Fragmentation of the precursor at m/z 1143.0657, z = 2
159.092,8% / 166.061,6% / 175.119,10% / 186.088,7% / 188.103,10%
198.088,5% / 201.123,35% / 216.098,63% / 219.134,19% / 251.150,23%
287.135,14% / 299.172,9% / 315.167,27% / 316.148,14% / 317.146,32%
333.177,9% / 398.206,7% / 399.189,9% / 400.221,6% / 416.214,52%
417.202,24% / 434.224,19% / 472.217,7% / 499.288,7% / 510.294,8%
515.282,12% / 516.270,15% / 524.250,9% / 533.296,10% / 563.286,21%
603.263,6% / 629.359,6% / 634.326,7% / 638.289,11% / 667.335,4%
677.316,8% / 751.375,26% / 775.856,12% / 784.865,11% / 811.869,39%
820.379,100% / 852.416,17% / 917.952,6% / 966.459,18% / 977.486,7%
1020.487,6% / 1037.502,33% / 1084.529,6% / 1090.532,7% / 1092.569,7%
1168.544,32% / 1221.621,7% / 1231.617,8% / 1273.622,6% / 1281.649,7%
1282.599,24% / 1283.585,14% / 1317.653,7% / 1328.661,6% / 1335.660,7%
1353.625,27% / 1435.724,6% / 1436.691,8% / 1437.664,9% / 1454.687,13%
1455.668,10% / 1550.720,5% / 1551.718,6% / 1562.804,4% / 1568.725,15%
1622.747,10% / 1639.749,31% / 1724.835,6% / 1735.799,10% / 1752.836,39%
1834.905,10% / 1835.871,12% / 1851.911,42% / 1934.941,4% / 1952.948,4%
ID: IHSGENLTNAMNATNALVTNTV [99%]
Mods: none; Molecular formula: C94H157N29O35S; Calculated monoisotopic mass: 2284.1118 Da; Mass error: +2.2 ppm; Bond coverage: 18 of 21; Species: Mus musculus; Neutral mass: 2284.117 Da
Identified fragments:
- 186.088: NA internal
- 188.103: TN-CO internal
- 198.088: TN-H2O internal
- 201.123: y2-H2O+
- 216.098: TN internal
- 219.134: y2+
- 251.150: b2+
- 287.135: TNA internal
- 299.172: NAL internal
- 315.167: y3-H2O+
- 316.148: y3-NH3+
- 317.146: TNT internal
- 333.177: y3+
- 400.221: LTNA internal
- 416.214: y4-H2O+
- 417.202: y4-NH3+
- 434.224: y4+
- 515.282: y5-H2O+
- 516.270: y5-NH3+
- 524.250: b5+
- 533.296: y5+
- 629.359: y6-NH3+
- 638.289: b6+
- 677.316: b13++
- 751.375: b7+
- 775.856: b15-H2O++
- 784.865: b15++
- 811.869: b16-NH3++
- 820.379: b16++
- 852.416: b8+
- 917.952: b18-NH3++
- 966.459: b9+
- 1020.487: b10-NH3+
- 1037.502: b10+
- 1084.529: b21++
- 1168.544: b11+
- 1231.617: y12-NH3+
- 1282.599: b12+
- 1353.625: b13+
- 1437.664: b14-NH3+
- 1454.687: b14+
- 1550.720: b15-H2O+
- 1551.718: b15-H2O+ isotope
- 1568.725: b15+
- 1622.747: b16-NH3+
- 1639.749: b16+
- 1724.835: a17+
- 1735.799: b17-NH3+
- 1752.836: b17+
- 1834.905: b18-NH3+
- 1851.911: b18+
- 1934.941: b19-H2O+
- 1952.948: b19+

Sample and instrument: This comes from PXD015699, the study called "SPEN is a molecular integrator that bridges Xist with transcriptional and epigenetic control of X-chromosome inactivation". The sample comes from Mus musculus. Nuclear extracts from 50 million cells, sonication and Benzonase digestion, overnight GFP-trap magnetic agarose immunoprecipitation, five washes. Sample conditions: material: nuclear extract; extract: GFP-trap immunoprecipitate. The peptides result from digestion with trypsin. Recorded with HCD fragmentation (instrument: Q Exactive HF-X).